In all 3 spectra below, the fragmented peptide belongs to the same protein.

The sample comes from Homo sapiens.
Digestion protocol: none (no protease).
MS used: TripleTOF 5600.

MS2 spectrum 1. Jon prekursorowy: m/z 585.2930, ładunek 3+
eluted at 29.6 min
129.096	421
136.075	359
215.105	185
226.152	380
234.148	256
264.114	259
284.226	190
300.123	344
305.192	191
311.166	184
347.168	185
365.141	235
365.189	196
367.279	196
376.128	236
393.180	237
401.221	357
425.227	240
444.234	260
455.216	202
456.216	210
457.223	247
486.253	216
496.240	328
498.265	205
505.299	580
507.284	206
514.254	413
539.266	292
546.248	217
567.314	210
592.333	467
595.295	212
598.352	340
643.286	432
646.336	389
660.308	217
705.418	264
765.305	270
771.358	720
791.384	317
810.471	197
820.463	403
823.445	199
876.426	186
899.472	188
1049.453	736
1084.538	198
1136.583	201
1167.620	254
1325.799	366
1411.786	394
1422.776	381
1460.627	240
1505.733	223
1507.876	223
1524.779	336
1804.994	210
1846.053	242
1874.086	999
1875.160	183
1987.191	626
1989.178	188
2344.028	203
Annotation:
1049.453	b9
771.358	b7
505.299	y5
592.333	y6
643.286	b6
514.254	b5
136.075	imm(Y)
300.123	b3
1524.779	y14-17
496.240	b5-18
705.418	y7
234.148	y2
Sequence: DPSTLEQYDLSSLAKS
Match confidence: confident

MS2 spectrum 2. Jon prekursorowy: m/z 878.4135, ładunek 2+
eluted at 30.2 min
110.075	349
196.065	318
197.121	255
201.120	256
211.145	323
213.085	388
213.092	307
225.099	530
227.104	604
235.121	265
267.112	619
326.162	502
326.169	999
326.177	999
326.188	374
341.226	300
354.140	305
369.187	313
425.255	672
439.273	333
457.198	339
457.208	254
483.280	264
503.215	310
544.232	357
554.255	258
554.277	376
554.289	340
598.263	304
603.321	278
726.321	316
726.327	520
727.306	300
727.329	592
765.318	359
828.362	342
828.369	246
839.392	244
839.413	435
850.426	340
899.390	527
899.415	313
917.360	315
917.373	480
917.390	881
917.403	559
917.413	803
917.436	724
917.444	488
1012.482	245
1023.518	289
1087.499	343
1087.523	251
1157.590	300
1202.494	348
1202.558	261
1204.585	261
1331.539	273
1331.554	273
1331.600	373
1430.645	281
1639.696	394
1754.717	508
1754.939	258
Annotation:
326.169	b3
917.403	y8
899.390	y8-18
726.327	b7
839.413	b8
213.085	b2
554.277	b5
544.232	y5
1087.499	y10
354.140	internal SHE
598.263	internal PEFSH
1430.645	y13
1331.554	y12
457.208	y4
1012.482	y9-18
Sequence: DPLVEDGIPEFSHETA
Match confidence: confident

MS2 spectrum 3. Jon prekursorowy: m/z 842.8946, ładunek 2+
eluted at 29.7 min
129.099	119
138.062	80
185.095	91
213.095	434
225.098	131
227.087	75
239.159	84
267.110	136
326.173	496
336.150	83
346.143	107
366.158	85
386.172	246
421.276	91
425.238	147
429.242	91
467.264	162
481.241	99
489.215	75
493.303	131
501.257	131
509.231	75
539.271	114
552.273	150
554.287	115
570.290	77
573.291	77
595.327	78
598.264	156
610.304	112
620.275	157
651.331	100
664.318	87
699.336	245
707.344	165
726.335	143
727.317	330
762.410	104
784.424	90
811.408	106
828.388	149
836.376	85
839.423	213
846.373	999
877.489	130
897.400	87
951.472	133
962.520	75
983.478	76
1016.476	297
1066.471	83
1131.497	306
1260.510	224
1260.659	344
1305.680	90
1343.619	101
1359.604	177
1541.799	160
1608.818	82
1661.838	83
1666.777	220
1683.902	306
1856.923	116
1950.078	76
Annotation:
846.373	y7
326.173	b3
1131.497	y10
1016.476	y9
386.172	y3
839.423	b8
1359.604	y12
620.275	y5
598.264	internal PEFSH
425.238	b4
726.335	b7
554.287	b5
185.095	a2
Sequence: DPLVEDGIPEFSHET
Match confidence: confident

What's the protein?
Cation-independent mannose-6-phosphate receptor (IGF2R, P11717).